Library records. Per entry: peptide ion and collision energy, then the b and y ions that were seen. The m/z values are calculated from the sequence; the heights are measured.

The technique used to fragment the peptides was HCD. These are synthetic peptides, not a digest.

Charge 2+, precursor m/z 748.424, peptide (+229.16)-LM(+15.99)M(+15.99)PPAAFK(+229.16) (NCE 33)
```text
• 343.254|0.610 "b1"
• 376.276|0.380 "y1"
• 381.739|0.030 "y5²⁺"
• 430.266|0.280 "y6²⁺"
• 490.290|0.310 "b2"
• 523.344|0.230 "y2"
• 594.381|0.180 "y3"
• 637.325|0.180 "b3"
• 665.418|0.070 "y4"
• 762.471|0.290 "y5"
• 859.524|1.000 "y6"
• 902.468|0.020 "b6"
• 973.505|0.020 "b7"
• 1006.559|0.060 "y7"
• 1120.573|0.020 "b8"
• 1153.595|0.020 "y8"
```

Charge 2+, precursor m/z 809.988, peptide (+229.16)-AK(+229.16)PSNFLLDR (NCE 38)
```text
• 175.119|1.000 "y1"
• 290.146|0.060 "y2"
• 301.207|0.190 "b1"
• 403.230|0.080 "y3"
• 478.800|0.260 "b5²⁺"
• 516.314|0.060 "y4"
• 552.334|0.450 "b6²⁺"
• 608.876|0.420 "b7²⁺"
• 658.465|0.430 "b2"
• 659.888|0.140 "y9²⁺"
• 663.382|0.080 "y5"
• 665.418|0.160 "b8²⁺"
• 722.932|0.350 "b9²⁺"
• 777.425|0.060 "y6"
• 842.550|0.040 "b4"
• 956.593|0.090 "b5"
• 961.510|0.480 "y8"
• 1103.661|0.080 "b6"
• 1216.745|0.070 "b7"
• 1318.768|0.050 "y9"
• 1444.856|0.420 "b9"
```

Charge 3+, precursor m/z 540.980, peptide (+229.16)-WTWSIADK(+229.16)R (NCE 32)
```text
• 175.119|0.070 "y1"
• 266.692|1.000 "y2²⁺"
• 324.206|0.030 "y3²⁺"
• 416.250|0.050 "b1"
• 459.782|0.010 "y6²⁺"
• 517.297|0.060 "b2"
• 532.377|0.050 "y2"
• 552.822|0.020 "y7²⁺"
• 603.346|0.060 "y8²⁺"
• 703.377|0.030 "b3"
• 718.441|0.010 "y4"
• 723.911|0.070 "b8²⁺"
• 790.409|0.090 "b4"
• 903.493|0.030 "b5"
• 974.530|0.010 "b6"
• 1089.557|0.220 "b7"
```

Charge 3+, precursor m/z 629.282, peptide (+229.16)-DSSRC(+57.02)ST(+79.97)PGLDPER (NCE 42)
```text
• 175.119|0.420 "y1"
• 304.162|0.020 "y2"
• 338.185|0.090 "b4²⁺"
• 345.197|0.080 "b1"
• 401.214|1.000 "y3"
• 418.200|0.040 "b5²⁺"
• 432.229|0.030 "b2"
• 461.716|0.030 "b6²⁺"
• 516.241|0.010 "y4"
• 519.261|0.030 "b3"
• 686.347|0.060 "y6"
• 783.400|0.150 "y7"
```

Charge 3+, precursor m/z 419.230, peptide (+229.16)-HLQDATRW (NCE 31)
```text
• 184.118|0.130 "b1²⁺"
• 205.097|0.050 "y1"
• 304.690|0.060 "b3²⁺"
• 361.198|0.050 "y2"
• 362.203|0.110 "b4²⁺"
• 367.229|1.000 "b1"
• 462.246|0.280 "y3"
• 480.313|0.320 "b2"
• 533.283|0.300 "y4"
• 648.310|0.530 "y5"
• 723.399|0.020 "b4"
• 776.369|0.180 "y6"
• 794.436|0.020 "b5"
```

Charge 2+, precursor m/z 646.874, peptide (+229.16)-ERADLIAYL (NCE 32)
```text
• 132.102|0.042 "y1"
• 295.165|0.333 "y2"
• 351.193|0.625 "b4²⁺"
• 407.735|0.250 "b5²⁺"
• 464.277|0.417 "b6²⁺"
• 499.795|1.000 "b7²⁺"
• 581.327|0.625 "b8²⁺"
• 701.378|0.083 "b4"
• 814.462|0.125 "b5"
• 927.546|0.167 "b6"
• 998.583|0.333 "b7"
• 1161.646|0.042 "b8"
```

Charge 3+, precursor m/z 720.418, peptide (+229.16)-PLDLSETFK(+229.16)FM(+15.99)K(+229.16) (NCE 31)
```text
• 376.276|0.167 "y1"
• 555.334|1.000 "b3"
• 638.380|0.167 "y6²⁺"
• 745.437|0.333 "b9²⁺"
• 746.418|0.167 "y8²⁺"
• 802.960|0.833 "y9²⁺"
• 818.971|0.167 "b10²⁺"
• 860.473|0.167 "y10²⁺"
• 884.493|0.167 "b6"
```

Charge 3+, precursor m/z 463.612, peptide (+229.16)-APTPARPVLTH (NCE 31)
```text
• 156.077|1.000 "y1"
• 257.124|0.140 "y2"
• 283.668|0.020 "y5²⁺"
• 301.207|0.180 "b1"
• 370.208|0.010 "y3"
• 398.260|0.020 "b2"
• 412.253|0.120 "b6²⁺"
• 445.764|0.030 "y8²⁺"
• 499.308|0.060 "b3"
• 510.314|0.090 "b8²⁺"
• 544.814|0.030 "y10²⁺"
• 566.330|0.030 "y5"
• 566.856|0.170 "b9²⁺"
• 617.379|0.330 "b10²⁺"
• 890.521|0.020 "y8"
```

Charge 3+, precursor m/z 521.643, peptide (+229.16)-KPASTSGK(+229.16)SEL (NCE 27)
```text
• 132.102|0.132 "y1"
• 228.163|0.073 "b2²⁺"
• 261.145|0.103 "y2"
• 263.681|0.088 "b3²⁺"
• 307.197|0.397 "b4²⁺"
• 348.177|0.147 "y3"
• 357.721|0.529 "b5²⁺"
• 381.732|0.073 "y5²⁺"
• 401.237|0.573 "b6²⁺"
• 425.248|0.441 "y6²⁺"
• 429.748|0.132 "b7²⁺"
• 455.318|0.309 "b2"
• 475.771|0.294 "y7²⁺"
• 519.287|0.147 "y8²⁺"
• 526.355|0.838 "b3"
• 608.377|0.926 "b8²⁺"
• 613.387|0.500 "b4"
• 651.893|0.353 "b9²⁺"
• 705.434|0.191 "y4"
• 714.435|0.250 "b5"
• 716.414|0.132 "b10²⁺"
• 762.456|1.000 "y5"
• 849.488|0.985 "y6"
• 950.536|0.162 "y7"
```